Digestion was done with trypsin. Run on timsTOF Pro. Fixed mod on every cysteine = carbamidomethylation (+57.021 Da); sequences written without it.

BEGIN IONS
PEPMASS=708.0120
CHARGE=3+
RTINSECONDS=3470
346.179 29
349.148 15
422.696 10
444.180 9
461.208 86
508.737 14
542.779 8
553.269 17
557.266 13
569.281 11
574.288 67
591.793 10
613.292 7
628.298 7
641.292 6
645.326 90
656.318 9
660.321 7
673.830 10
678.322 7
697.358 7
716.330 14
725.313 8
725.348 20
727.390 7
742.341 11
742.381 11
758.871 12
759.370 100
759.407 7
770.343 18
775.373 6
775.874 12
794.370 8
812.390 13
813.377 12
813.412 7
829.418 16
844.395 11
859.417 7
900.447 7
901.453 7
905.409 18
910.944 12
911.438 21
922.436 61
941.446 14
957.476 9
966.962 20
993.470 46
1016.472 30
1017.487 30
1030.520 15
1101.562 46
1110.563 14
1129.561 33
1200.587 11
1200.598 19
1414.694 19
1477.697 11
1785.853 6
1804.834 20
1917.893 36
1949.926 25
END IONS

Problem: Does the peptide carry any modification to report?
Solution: None.

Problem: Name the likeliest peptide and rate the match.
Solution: ATQSSLHSFGLAYNAIDGNR
Estimated probability: 0.99

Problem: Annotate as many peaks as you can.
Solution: y3+ at 346.179, internal AYN at 349.148, y4-NH3+ at 444.180, y4+ at 461.208, b10++ at 508.737, y5-NH3+ at 557.266, y5+ at 574.288, b12-H2O++ at 591.793, y6-NH3+ at 628.298, y6+ at 645.326, b13-NH3++ at 673.830, a7+ at 697.358, b7+ at 725.348, y7-NH3+ at 742.341, y14-H2O++ at 758.871, y7+ at 759.370, b8-H2O+ at 794.370, b8+ at 812.390, y16-NH3++ at 859.417, y8-NH3+ at 905.409, y17++ at 911.438, y8+ at 922.436, b9-H2O+ at 941.446, y18-NH3++ at 966.962, y9+ at 993.470, b10+ at 1016.472, y19-NH3++ at 1017.487, a11+ at 1101.562, b11+ at 1129.561, b12+ at 1200.598, b14+ at 1477.697, y17-NH3+ at 1804.834, y18+ at 1949.926

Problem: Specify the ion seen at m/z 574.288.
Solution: You are looking at y5+ at m/z 574.288, which corresponds to the last 5 residues (IDGNR), charge 1+.